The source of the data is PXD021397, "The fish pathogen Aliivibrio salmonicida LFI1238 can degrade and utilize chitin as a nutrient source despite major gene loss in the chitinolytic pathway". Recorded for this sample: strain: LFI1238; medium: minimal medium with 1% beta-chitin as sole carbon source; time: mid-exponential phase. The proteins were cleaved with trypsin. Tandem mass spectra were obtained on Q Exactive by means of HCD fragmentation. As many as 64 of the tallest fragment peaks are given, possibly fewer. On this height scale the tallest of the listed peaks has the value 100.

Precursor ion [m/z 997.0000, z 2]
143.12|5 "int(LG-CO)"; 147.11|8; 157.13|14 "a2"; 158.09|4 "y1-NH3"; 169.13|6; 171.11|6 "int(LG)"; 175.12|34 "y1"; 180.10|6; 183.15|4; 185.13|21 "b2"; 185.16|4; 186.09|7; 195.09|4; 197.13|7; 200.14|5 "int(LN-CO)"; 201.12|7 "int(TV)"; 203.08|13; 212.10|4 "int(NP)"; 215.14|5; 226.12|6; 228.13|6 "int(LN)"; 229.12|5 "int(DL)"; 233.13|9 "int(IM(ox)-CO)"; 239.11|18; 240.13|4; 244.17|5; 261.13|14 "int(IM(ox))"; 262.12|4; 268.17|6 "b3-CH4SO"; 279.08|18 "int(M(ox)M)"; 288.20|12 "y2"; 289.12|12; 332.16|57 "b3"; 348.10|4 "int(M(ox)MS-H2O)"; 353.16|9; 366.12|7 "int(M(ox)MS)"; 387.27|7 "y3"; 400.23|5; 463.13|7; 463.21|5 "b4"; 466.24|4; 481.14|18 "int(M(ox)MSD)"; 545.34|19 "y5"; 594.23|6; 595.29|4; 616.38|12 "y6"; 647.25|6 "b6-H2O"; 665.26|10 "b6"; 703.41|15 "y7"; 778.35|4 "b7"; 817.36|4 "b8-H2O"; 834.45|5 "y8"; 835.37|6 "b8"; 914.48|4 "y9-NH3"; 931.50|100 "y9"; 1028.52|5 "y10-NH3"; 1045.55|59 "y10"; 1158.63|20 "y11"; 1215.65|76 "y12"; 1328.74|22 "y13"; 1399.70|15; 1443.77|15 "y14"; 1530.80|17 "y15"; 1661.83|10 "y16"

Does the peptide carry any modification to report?
Yes, list oxidation on M3.

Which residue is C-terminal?
Arginine (R)

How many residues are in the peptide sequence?
19 residues long.

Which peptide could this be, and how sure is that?
1) AIM(ox)MSDLGLNPMSAGTVIR, 0.99

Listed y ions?
y1, y2, y3, y5, y6, y7, y8, y9, y10, y11, y12, y13, y14, y15 and y16.

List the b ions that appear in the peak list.
b2, b3, b4, b6, b7 and b8.

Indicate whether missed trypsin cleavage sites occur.
Count: 0.

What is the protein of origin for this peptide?
Ribosome-recycling factor (frr, B6EK54), residues 81 to 99.